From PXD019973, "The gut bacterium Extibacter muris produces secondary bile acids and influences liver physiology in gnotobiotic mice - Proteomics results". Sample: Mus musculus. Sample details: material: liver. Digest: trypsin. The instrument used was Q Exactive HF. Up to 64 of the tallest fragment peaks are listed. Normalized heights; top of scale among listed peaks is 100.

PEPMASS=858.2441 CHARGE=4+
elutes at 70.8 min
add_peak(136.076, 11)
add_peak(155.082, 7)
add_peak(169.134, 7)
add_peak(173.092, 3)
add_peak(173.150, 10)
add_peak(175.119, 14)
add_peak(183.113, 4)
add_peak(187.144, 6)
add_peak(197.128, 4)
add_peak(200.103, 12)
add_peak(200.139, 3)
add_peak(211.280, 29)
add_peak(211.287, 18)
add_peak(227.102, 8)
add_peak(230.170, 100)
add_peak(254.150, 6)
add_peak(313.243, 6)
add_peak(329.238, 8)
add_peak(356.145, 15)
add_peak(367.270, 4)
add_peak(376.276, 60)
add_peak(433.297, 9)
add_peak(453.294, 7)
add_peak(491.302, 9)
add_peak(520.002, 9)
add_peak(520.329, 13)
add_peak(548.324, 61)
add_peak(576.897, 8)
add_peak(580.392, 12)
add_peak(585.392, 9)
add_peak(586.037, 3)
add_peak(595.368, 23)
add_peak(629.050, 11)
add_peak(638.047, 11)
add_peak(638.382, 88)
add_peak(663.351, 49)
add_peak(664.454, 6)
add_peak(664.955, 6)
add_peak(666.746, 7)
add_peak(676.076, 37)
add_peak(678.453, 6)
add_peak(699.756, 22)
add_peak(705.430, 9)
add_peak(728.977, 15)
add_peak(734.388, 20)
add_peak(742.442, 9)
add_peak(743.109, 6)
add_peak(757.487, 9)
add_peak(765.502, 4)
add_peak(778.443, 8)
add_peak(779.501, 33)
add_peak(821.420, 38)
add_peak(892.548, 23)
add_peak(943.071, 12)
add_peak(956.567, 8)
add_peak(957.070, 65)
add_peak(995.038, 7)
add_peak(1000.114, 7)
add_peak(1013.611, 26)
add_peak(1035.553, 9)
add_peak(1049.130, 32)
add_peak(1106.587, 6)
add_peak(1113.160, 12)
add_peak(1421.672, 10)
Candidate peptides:
1) (+229.16)-K(+229.16)QSK(+229.16)PVTTPEEIAQVATISAN(+0.98)GDK(+229.16) - confident, 99%
Mass error: -1.9 ppm | Backbone bonds with an ion: 17 of 23 | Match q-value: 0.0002 | Observed mass: 3428.947 Da | Order not shown by the fragments: K1-K4, P5-V6, P9-E10, T17-I18
Explained peaks: 376.28 y1 +K(+229.16); 491.30 y2 +D; 548.32 y3 +G; 663.35 y4 +N(+0.98); 734.39 y5 +A; 821.42 y6 +S; 1035.55 y8 +TI; 1106.59 y9 +A; 580.39 b4++; 678.45 b6++ +PV; 728.98 b7++ +T; 779.50 b8++ +T; 520.00 b8+++; 892.55 b10++ +PE; 595.37 b10+++; 957.07 b11++ +E; 638.38 b11+++; 1013.61 b12++ +I; 676.08 b12+++; 1049.13 b13++ +A; 699.76 b13+++; 1113.16 b14++ +Q; 742.44 b14+++; 155.08 internal AT-H2O; 169.13 internal PV-CO; 173.09 internal AT; 197.13 internal PV; 200.10 internal AQ; 227.10 internal PE; 356.15 internal PEE; 230.17 tag ion